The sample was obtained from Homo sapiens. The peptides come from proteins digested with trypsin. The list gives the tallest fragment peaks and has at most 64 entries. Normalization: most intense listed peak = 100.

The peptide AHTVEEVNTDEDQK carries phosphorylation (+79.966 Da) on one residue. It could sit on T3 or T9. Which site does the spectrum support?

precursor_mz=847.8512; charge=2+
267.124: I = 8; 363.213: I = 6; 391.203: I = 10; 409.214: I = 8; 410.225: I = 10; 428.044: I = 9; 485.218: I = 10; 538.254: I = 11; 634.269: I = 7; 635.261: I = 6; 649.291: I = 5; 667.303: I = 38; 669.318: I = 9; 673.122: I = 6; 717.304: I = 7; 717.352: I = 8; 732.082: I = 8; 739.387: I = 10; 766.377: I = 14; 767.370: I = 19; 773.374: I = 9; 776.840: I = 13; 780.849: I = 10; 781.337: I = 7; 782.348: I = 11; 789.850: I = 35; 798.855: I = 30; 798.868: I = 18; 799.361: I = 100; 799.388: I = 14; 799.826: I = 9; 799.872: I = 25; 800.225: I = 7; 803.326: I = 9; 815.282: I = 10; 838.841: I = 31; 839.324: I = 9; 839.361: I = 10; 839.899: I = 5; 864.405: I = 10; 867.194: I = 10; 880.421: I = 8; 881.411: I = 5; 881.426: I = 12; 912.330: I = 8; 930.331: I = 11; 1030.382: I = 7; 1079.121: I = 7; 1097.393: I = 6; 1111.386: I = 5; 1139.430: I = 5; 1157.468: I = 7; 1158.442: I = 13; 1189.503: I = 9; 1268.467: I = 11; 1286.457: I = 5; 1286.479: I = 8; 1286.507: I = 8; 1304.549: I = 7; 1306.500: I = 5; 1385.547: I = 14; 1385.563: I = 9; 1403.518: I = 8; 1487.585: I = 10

A modification at T9 accounts for b6 at 667.303, b7 at 766.377 and y11 at 1385.547, whereas one at T3 does not. Site: T9. Peptide: AHTVEEVNT[Phospho]DEDQK.

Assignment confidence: high, 99%
Matched peaks:
| m/z | ion |
|---|---|
| 634.269 | y5 |
| 815.282 | y6 |
| 1286.479 | y10 |
| 1385.547 | y11 |
| 409.214 | b4 |
| 538.254 | b5 |
| 667.303 | b6 |
| 766.377 | b7 |
| 880.421 | b8 |
| 717.304 | y6-H3PO4 |
| 1139.430 | y9-H2O |
| 1268.467 | y10-H2O |
| 803.326 | y13-H2O 2+ |
| 391.203 | b4-H2O |
| 649.291 | b6-H2O |
| 1158.442 | b10-H2O |
| 1403.518 | b12-NH3 |
| 798.855 | parent-H3PO4 2+ |
| 838.841 | parent-H2O 2+ |
| 839.324 | parent-NH3 2+ |